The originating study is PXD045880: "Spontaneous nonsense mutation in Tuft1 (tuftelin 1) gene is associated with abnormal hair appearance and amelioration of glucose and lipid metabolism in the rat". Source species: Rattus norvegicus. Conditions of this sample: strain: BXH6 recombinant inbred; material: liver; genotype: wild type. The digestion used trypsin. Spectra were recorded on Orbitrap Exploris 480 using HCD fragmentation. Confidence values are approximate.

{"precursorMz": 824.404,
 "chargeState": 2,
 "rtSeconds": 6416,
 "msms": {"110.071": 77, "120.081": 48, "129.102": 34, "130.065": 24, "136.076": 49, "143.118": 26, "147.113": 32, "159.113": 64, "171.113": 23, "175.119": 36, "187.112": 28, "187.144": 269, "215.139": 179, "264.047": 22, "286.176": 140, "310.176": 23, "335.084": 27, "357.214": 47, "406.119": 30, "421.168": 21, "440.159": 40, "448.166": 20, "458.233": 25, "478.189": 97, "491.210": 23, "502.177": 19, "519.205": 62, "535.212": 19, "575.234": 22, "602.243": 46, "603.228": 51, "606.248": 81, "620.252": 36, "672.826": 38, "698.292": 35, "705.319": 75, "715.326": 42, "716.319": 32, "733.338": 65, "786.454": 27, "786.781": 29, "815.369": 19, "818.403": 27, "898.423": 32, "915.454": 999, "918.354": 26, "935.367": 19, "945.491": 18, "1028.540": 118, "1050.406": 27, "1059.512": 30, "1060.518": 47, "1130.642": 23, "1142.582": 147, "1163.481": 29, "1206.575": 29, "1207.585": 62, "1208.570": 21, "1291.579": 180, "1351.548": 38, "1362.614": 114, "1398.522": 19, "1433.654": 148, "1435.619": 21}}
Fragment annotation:
| m/z | ion |
|---|---|
| 175.119 | y1 |
| 187.144 | a2 |
| 215.139 | b2 |
| 264.047 | internal-C[Methylthio]N |
| 286.176 | b3 |
| 335.084 | internal-AC[Methylthio]N |
| 357.214 | b4 |
| 406.119 | internal-AAC[Methylthio]N |
| 421.168 | y3 |
| 448.166 | internal-AC[Methylthio]NL |
| 458.233 | y8++ |
| 478.189 | y4 |
| 602.243 | b6-H2O |
| 603.228 | b6-NH3 |
| 606.248 | y5 |
| 620.252 | b6 |
| 705.319 | y6 |
| 715.326 | b7-H2O |
| 733.338 | b7 |
| 818.403 | y7 |
| 898.423 | y8-NH3 |
| 915.454 | y8 |
| 1028.540 | y9 |
| 1142.582 | y10 |
| 1291.579 | y11 |
| 1362.614 | y12 |
| 1433.654 | y13 |
Match: TIAAC[Methylthio]NLPIVQGPC[Methylthio]R, high
Formula: C68H118N20O19S4
Calculated monoisotopic mass: 1646.7765 Da
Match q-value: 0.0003
Protein's organism: Rattus norvegicus
Neutral mass: 1646.793 Da